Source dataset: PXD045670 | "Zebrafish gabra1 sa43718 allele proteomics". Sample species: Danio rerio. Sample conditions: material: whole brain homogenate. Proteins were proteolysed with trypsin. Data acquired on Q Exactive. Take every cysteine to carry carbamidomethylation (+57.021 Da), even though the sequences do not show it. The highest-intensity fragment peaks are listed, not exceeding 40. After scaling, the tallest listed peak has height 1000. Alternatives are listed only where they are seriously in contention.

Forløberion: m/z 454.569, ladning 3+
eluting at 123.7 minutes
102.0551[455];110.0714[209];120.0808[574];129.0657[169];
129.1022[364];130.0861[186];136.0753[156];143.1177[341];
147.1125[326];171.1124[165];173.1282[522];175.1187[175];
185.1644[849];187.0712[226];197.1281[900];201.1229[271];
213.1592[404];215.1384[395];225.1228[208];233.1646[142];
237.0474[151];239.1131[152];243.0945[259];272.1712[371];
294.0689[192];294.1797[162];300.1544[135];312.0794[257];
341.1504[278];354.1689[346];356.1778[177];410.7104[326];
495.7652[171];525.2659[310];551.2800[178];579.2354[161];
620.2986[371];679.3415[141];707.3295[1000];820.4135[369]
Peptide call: ELEGLLSSDRDK, 90%
PTMs: none
Chemical formula: C56H96N16O23
Protein match: Lamin-B2 (lmnb2, B3DFN3)
Residues the ladder does not order: E1-E3, G4-L5, S8-D11
Annotated peaks:
| m/z | ion |
|---|---|
| 707.3295 | y6 |
| 102.0551 | a1 |
| 215.1384 | a2 |
| 620.2986 | y5 |
| 820.4135 | y7 |
| 129.1022 | y1-H2O |
| 354.1689 | y6^2+ |
| 147.1125 | y1 |
| 410.7104 | y7^2+ |
| 225.1228 | b2-H2O |
| 130.0861 | y1-NH3 |
| 551.2800 | y10-H2O^2+ |
| 495.7652 | y9^2+ |
| 300.1544 | int(LEG) |